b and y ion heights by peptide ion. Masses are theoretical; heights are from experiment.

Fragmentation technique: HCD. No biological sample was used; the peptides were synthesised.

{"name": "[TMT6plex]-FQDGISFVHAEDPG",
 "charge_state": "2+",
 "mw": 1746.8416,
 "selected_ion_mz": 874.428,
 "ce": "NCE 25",
 "peak_mz": [173.092,288.119,620.324,625.258,630.832,666.351,724.326,730.872,788.386,790.430,836.912,877.462,1024.530,1123.599,1128.532,1260.657],
 "ab": [3,2,6,7,18,15,1,20,100,3,2,2,5,11,2,2],
 "annotation": ["y2","y3","b3","y6","b9^2","b10^2","y7","b11^2","b12^2","b5","b13^2","b6","b7","b8","y11","b9"]}

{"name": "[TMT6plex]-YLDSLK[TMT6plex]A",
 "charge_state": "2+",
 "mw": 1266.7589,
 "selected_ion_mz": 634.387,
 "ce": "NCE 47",
 "peak_mz": [393.234,447.313,506.318,560.397,621.345,647.429,708.377,762.456,821.461,875.540],
 "ab": [90,39,30,8,100,40,38,11,11,9],
 "annotation": ["b1","y2","b2","y3","b3","y4","b4","y5","b5","y6"]}

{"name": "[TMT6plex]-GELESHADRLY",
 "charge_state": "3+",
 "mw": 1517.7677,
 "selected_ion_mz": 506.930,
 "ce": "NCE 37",
 "peak_mz": [182.081,287.192,295.165,387.698,416.234,431.214,441.730,451.266,477.248,529.318,534.762,566.293,612.812,637.330,658.361,745.393,774.389,861.421,990.464,1068.516],
 "ab": [6,8,2,20,80,5,4,24,2,58,4,23,2,100,73,37,18,15,4,2],
 "annotation": ["y1","b1","y2","y6^2","b2","y7^2","b6^2","y3","b7^2","b3","b8^2","y4","b9^2","y5","b4","b5","y6","y7","y8","b8"]}

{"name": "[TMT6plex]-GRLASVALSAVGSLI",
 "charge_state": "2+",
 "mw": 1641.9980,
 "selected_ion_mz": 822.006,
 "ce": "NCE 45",
 "peak_mz": [132.102,245.186,442.779,499.321,542.837,578.356,627.414,656.401,714.446,813.514,884.552,1084.668],
 "ab": [9,9,75,67,100,24,8,11,8,12,24,9],
 "annotation": ["y1","y2","b7^2","b8^2","b9^2","b10^2","b4","b12^2","b5","b6","b7","b9"]}